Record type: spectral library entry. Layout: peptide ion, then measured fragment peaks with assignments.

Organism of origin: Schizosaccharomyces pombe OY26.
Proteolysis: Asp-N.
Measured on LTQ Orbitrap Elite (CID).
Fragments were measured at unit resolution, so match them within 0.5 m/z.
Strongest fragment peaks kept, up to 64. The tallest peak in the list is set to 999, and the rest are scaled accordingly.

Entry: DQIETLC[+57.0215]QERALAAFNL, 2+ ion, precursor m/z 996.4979
393.22,"208" = y3+
535.33,"211" = y5+
755.89,"287"
756.64,"183"
764.85,"283"
791.29,"273"
800.44,"993" = b14++
817.39,"270"
859.97,"217"
864.66,"181"
865.49,"214"
873.94,"943" = b15++
875.47,"202" = y8+
876.40,"212"
882.50,"187"
913.25,"148"
917.64,"155"
922.62,"245"
923.93,"195"
930.16,"241"
930.98,"293"
935.32,"171"
938.94,"166" = y16++
943.47,"746"
948.74,"234"
949.84,"175"
952.33,"230"
953.91,"162"
955.05,"162"
956.39,"162"
958.81,"200"
966.31,"511"
1018.35,"173"
1026.72,"290"
1030.33,"165"
1041.53,"449"
1044.71,"188"
1045.77,"149"
1059.30,"252"
1064.61,"156"
1068.07,"162"
1069.95,"148"
1082.45,"247"
1088.81,"218"
1097.61,"169"
1099.39,"238" = b9-H2O+
1101.45,"339"
1107.21,"224"
1114.08,"306"
1129.62,"185"
1133.37,"251"
1169.52,"148"
1170.50,"203"
1171.39,"203"
1172.69,"160"
1193.50,"163"
1266.33,"147"
1292.63,"190" = y11+
1457.64,"867" = b12+
1458.88,"380"
1528.73,"995" = b13+
1529.91,"456" = b13+ isotope
1599.74,"999" = b14+
1600.75,"539" = b14+ isotope
Certainty: very strong

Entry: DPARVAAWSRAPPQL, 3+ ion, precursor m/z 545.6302
305.83,"14"
323.17,"30"
340.23,"20"
341.27,"42"
357.41,"41"
394.70,"74"
411.86,"20"
420.20,"21"
420.92,"14"
427.01,"75"
434.27,"75" = b8++
437.23,"23"
454.29,"157" = y4+
455.32,"34" = y4+ isotope
459.41,"73"
465.10,"220"
469.31,"24"
477.93,"48"
486.86,"17"
492.82,"32"
496.07,"48"
498.49,"54"
501.32,"17"
502.15,"209" = b14+++
508.41,"27"
514.93,"25"
515.69,"15"
519.47,"190"
555.97,"154" = b10++
569.83,"19"
571.42,"18"
579.74,"18"
581.53,"14"
582.33,"34"
583.26,"14"
591.55,"999" = b11++
593.06,"14"
593.85,"22"
594.54,"17"
595.25,"23"
601.28,"19"
607.58,"30"
608.56,"21"
609.38,"17"
610.42,"28" = b6+
618.23,"36"
620.43,"16"
625.28,"33"
626.33,"14"
629.65,"20"
633.13,"24"
637.39,"28"
638.36,"17"
640.04,"206" = b12++
681.42,"64"
688.29,"19"
694.87,"18"
695.57,"16"
697.14,"100"
701.99,"16"
751.35,"18"
752.61,"941" = b14++
753.64,"52"
768.42,"20"
Certainty: very strong

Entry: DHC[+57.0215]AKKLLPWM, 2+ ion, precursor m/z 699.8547
253.11,"126" = b2+
256.15,"67"
284.16,"242"
319.10,"56"
336.30,"79" = y2+
413.18,"72" = b3+
433.22,"370" = y3+
434.25,"77" = y3+ isotope
484.24,"54" = b4+
532.38,"49"
546.41,"77" = y4+
554.59,"62"
567.73,"70"
568.63,"63"
574.22,"136" = y9++
576.69,"54"
612.27,"74" = b5+
616.49,"119" = b10-H2O++
617.33,"53"
625.52,"279" = b10++
634.08,"51"
634.83,"55"
637.18,"72"
642.67,"999" = y10++
656.49,"57"
660.20,"49"
662.11,"45"
662.95,"49"
668.64,"62"
673.58,"56"
714.58,"74"
731.28,"44"
740.43,"52" = b6+
750.95,"45"
766.74,"51"
771.46,"44"
775.52,"112"
787.50,"60" = y6+
790.30,"52"
793.11,"169"
795.28,"85"
819.45,"54"
821.41,"342"
827.94,"56"
835.75,"96"
837.64,"58"
838.46,"48"
848.93,"45"
851.57,"143"
852.55,"74"
853.51,"50"
889.35,"71"
915.56,"68" = y7+
942.36,"48"
948.56,"117" = b8-H2O+
949.52,"107"
966.58,"471" = b8+
967.53,"250" = b8+ isotope
968.55,"80"
986.61,"77" = y8+
987.51,"60" = y8+ isotope
997.60,"49"
1146.61,"91" = y9+
1147.65,"60" = y9+ isotope
Certainty: very strong